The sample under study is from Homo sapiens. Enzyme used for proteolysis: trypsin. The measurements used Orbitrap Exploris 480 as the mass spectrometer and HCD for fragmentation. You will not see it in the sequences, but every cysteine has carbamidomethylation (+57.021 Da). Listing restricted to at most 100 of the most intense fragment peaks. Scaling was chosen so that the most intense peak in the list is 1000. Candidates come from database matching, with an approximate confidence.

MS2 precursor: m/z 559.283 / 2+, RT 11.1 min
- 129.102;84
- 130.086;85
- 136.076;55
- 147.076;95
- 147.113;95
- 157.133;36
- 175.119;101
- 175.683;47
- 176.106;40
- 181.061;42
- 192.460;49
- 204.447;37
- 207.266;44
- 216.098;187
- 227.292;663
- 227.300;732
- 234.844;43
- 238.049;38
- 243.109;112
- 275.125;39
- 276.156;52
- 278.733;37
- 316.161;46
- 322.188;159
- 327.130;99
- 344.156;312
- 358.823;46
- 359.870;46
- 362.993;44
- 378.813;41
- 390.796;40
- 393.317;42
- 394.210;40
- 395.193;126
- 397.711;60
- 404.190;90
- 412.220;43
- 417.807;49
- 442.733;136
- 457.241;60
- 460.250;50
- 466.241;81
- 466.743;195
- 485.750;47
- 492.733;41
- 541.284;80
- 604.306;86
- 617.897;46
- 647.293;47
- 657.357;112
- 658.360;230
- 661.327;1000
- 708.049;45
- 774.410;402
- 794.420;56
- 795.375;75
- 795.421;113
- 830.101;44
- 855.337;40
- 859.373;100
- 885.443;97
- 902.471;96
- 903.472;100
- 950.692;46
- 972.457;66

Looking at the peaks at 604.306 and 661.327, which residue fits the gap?
The two peaks differ by 57.021; this matches glycine (G), residue mass 57.021.

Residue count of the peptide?
A total of 10 residues.

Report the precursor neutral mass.
Applying (m/z − 1.00728) × 2 yields 1116.551 Da.

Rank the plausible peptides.
TNQIGTVNDR
Match probability: 0.99

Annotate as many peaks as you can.
661.33 -> y6, 774.41 -> y7, 344.16 -> b3, 216.10 -> b2, 442.73 -> y8-H2O++, 175.12 -> y1, 903.47 -> y8 M+1, 327.13 -> b3-NH3, 885.44 -> y8-NH3, 902.47 -> y8, 404.19 -> y3, 604.31 -> y5, 457.24 -> b4, 316.16 -> a3

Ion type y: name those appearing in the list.
y1, y3, y5, y6, y7 and y8.

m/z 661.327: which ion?
m/z 661.327 is identified as y6, representing the last 6 residues (GTVNDR), charge 1+.

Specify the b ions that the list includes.
b2, b3 and b4.

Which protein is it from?
IST1 homolog (IST1, P53990), residues 138 to 147.